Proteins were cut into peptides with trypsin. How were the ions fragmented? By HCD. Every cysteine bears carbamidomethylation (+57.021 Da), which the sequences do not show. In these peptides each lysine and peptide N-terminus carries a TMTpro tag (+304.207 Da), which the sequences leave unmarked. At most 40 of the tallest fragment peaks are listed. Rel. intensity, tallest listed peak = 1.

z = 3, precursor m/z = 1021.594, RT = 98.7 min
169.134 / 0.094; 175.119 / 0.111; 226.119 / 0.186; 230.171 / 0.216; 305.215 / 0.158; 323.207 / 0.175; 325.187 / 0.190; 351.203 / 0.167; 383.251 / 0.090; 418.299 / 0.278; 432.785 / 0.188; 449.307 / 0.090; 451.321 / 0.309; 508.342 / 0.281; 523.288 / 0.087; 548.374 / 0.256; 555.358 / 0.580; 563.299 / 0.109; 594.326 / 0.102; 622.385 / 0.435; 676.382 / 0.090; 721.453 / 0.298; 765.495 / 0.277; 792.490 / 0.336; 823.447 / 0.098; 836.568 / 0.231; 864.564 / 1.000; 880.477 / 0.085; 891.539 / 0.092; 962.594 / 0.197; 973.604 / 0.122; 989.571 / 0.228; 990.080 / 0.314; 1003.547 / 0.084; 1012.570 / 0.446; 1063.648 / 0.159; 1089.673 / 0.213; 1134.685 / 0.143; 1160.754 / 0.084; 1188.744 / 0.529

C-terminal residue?
Lysine [K].

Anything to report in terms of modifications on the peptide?
Yes. On the peptide: oxidation on M16.

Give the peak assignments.
451.321: y1
508.342: y2
622.385: y3
721.453: y4
792.490: y5
962.594: y7
1063.648: y8
1134.685: y9
418.299: b1
555.358: b2
765.495: b4
383.251: b4 2+
864.564: b5
432.785: b5 2+
1089.673: b7
1188.744: b8
891.539: b15 2+
836.568: a5
1160.754: a8
226.119: internal PQ
325.187: internal VPQ
351.203: internal VPGP
523.288: internal PGPVTA
305.215: cleaved tag

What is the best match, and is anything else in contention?
IHPLVPQVPGPVTAAM(ox)ATGLAVNGK (prob. 0.99)